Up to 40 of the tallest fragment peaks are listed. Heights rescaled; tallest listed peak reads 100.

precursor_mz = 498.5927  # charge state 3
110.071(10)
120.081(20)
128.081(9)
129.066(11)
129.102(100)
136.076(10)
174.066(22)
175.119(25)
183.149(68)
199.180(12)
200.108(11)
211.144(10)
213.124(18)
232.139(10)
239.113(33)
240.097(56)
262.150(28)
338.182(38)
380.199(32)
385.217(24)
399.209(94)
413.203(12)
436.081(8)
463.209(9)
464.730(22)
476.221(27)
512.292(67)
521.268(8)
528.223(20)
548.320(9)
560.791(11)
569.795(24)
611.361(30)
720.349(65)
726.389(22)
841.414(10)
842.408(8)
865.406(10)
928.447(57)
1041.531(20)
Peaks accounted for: 175.119: y1 | 262.150: y2 | 399.209: y3 | 200.108: y3++ | 512.292: y4 | 611.361: y5 | 726.389: y6 | 841.414: y7 | 928.447: y8 | 464.730: y8++ | 1041.531: y9 | 521.268: y9++ | 569.795: y10++ | 380.199: y10+++ | 560.791: y10-H2O++ | 239.113: b2-H2O | 240.097: b2-NH3 | 338.182: b3-H2O | 548.320: b5-H2O | 865.406: b8-H2O | 183.149: int PL-CO | 211.144: int PL | 413.203: int PLSD | 110.071: imm. H
Top candidate: QQVPLSDDVIHSR
Estimated confidence: 0.99
Other candidates: nothing close
Formula: C63H104N20O22
Theoretical neutral mass: 1492.7634 Da
Precursor mass error: -4.8 ppm
Bonds covered: 10 of 12
Protein: Protein FAM200C (FAM200C, Q8IZ13)
Taxon: Homo sapiens
Precursor neutral mass: 1492.756 Da

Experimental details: Source organism: Homo sapiens. Acquired with HCD fragmentation.